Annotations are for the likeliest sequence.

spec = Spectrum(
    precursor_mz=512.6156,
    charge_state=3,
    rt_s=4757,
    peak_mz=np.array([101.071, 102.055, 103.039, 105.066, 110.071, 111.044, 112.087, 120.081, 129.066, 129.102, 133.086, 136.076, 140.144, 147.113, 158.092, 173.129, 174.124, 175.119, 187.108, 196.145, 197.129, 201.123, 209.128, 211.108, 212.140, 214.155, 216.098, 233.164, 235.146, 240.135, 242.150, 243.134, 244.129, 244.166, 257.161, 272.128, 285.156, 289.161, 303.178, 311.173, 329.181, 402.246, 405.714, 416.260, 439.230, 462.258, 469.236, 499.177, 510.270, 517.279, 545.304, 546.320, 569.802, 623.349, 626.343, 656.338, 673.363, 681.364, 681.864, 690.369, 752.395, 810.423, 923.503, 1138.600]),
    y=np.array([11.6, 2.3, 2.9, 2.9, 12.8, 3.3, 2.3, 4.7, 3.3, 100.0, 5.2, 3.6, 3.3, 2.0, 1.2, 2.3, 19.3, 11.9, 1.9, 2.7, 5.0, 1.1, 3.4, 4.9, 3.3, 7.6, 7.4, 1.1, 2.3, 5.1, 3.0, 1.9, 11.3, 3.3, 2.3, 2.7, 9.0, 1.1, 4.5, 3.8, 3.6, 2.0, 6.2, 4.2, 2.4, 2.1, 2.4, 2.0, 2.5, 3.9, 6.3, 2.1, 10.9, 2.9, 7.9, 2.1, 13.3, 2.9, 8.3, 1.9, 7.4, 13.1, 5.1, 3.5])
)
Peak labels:
101.071	imm(Q)
102.055	imm(E)
110.071	imm(H)
112.087	imm(R-NH3)
129.102	a1+
158.092	y1-NH3+
173.129	int(IS-CO)
175.119	y1+
201.123	int(IS)
214.155	int(QI-CO)
216.098	int(SQ)
242.150	int(QI)
243.134	int(EI)
257.161	a2+
285.156	b2+
303.178	y2+
311.173	int(QIS-H2O)
329.181	int(QIS)
405.714	y6++
416.260	y3+
462.258	y7++
517.279	y8-H2O++
545.304	y4+
569.802	y9++
626.343	y10++
656.338	y5-NH3+
673.363	y5+
681.364	b11++
681.864	y11-NH3++
690.369	y11++
810.423	y6+
923.503	y7+
1138.600	y9+
Plausible peptides: {"[Carbamidomethyl]-VQISQLHQEIQR": "90%"}
PTMs: carbamidomethylation on the N-terminus
Precursor error: +2.2 ppm
Backbone bonds with an ion: 10 of 11
Source protein: Keratin, type II cytoskeletal 78 (KRT78, Q8N1N4)
Location: 327-338
Protein's organism: Homo sapiens
Neutral mass: 1534.825 Da
Residues whose order the peaks leave open: S4-Q5

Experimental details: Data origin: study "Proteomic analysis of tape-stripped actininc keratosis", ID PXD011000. The specimen is from Homo sapiens. Digest: trypsin. How were the spectra acquired? On Q Exactive, using HCD.